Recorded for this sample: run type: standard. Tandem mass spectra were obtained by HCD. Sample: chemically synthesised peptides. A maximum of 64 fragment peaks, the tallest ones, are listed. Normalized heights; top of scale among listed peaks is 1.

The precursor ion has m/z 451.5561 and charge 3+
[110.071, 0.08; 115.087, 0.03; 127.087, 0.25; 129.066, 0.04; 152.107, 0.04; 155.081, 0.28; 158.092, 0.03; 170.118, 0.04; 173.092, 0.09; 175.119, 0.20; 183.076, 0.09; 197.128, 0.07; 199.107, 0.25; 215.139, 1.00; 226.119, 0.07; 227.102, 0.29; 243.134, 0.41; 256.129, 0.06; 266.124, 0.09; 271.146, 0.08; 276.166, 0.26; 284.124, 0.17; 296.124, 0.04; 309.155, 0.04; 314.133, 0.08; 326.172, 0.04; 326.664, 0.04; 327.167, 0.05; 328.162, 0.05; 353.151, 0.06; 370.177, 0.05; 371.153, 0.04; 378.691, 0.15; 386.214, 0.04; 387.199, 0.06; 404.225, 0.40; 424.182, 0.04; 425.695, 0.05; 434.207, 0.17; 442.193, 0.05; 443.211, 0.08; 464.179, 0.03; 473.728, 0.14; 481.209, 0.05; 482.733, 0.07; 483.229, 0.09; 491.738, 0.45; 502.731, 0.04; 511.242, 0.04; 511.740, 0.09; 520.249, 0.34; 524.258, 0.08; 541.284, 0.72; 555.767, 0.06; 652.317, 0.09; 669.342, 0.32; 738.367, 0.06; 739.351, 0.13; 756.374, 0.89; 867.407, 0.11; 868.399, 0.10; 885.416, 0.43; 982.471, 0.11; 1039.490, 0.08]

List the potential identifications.
#1 LEAGPESQHQTR (confident, 99%)

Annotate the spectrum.
215.139 [a2], 756.374 [y6], 541.284 [y4], 491.738 [y8 2+], 885.416 [y7], 243.134 [b2], 404.225 [y3], 520.249 [y9 2+], 669.342 [y5], 227.102 [int PE], 155.081 [int GP], 276.166 [y2], 127.087 [int GP-CO], 199.107 [int PE-CO], 175.119 [y1], 284.124 [int GPE], 434.207 [y7-H2O 2+], 378.691 [y6 2+], 739.351 [y6-NH3], 867.407 [y7-H2O], 982.471 [y8], 483.229 [y8-NH3 2+], 511.740 [y9-NH3 2+], 652.317 [y5-NH3], 266.124 [int QH], 314.133 [int PES], 524.258 [y4-NH3], 1039.490 [y9], 443.211 [y7 2+], 271.146 [y4 2+], 110.071 [imm. H], 482.733 [y8-H2O 2+], 226.119 [int AGP], 555.767 [y10 2+], 387.199 [y3-NH3], 738.367 [y6-H2O], 370.177 [y6-NH3 2+], 442.193 [int PESQ], 129.066 [int AG], 296.124 [int PES-H2O], 386.214 [y3-H2O], 326.664 [y5-NH3 2+], 371.153 [int GPES], 326.172 [y5-H2O 2+], 511.242 [y9-H2O 2+], 158.092 [y1-NH3]

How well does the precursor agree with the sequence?
The m/z calculates to 451.5566, so the error is -1.2 ppm.